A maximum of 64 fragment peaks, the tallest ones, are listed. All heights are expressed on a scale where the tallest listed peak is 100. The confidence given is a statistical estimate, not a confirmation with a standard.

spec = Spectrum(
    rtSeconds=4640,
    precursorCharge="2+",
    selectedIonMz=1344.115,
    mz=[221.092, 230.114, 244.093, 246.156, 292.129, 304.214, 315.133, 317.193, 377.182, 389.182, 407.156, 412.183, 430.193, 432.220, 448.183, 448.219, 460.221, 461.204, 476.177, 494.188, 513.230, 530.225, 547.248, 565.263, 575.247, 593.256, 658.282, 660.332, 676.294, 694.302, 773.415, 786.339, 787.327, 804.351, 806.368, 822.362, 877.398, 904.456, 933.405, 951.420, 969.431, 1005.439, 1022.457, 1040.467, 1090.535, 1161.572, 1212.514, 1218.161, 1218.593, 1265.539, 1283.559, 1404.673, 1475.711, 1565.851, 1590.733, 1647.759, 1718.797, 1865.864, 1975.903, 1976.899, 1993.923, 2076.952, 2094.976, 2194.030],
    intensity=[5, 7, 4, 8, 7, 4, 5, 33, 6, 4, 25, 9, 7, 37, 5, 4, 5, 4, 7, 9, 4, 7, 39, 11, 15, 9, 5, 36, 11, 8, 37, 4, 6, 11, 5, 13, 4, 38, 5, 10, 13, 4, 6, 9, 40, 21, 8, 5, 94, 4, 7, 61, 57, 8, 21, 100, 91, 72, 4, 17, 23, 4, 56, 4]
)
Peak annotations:
b2	221.092
int(TQ)	230.114
int(GAD)	244.093
y2	246.156
b3	292.129
int(AGDA)	315.133
y3	317.193
int(TQF)	377.182
b4	407.156
y4	432.220
int(TQFA)	448.219
b5-H2O	476.177
b5	494.188
y5-NH3	530.225
y5	547.248
a6	565.263
b6-H2O	575.247
b6	593.256
y6	660.332
b7-H2O	676.294
b7	694.302
y7	773.415
b8-H2O	804.351
b8	822.362
y8	904.456
b9-H2O	951.420
b9	969.431
b10-H2O	1022.457
b10	1040.467
y9	1090.535
y10	1161.572
b12	1212.514
y11	1218.593
b13-H2O	1265.539
b13	1283.559
y12	1404.673
y13	1475.711
y14	1590.733
y15	1647.759
y16	1718.797
y17	1865.864
y18-H2O	1975.903
y18-NH3	1976.899
y18	1993.923
y19-H2O	2076.952
y19	2094.976
y20	2194.030
Call: YGADSVTQFAGDAWGAWMLLDDAAR
Match probability: 99%
Modifications: none; Elemental formula: C120H171N31O38S; Intensity explained: 93%; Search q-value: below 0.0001; From protein: ABC transporter substrate-binding protein (H16_A3003, Q0K7E2); Taxon: Cupriavidus necator; Precursor neutral mass: 2686.215 Da; Order taken from the database: Y1-G2, A24-R25

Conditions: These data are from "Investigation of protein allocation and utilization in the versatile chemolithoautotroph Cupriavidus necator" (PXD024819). In terms of species, the sample is from Cupriavidus necator H16. Bead-beating lysis in urea/TEAB, DTT reduction, chloroacetamide alkylation, Lys-C and trypsin digestion, SPE cleanup; nanoLC C18 (50 cm) 90 min gradient on Q Exactive HF, data-dependent top-8 acquisition, label-free. Experimental condition: strain: H16 (DSM 428); genome: GCA_000009285.2; material: whole cells; setting: chemostat steady state; medium: minimal medium, ammonium limitation (fructose carbon source); dilution rate: 0.25 per hour. Proteins were cut into peptides with trypsin. Recorded with HCD fragmentation (instrument: Q Exactive HF).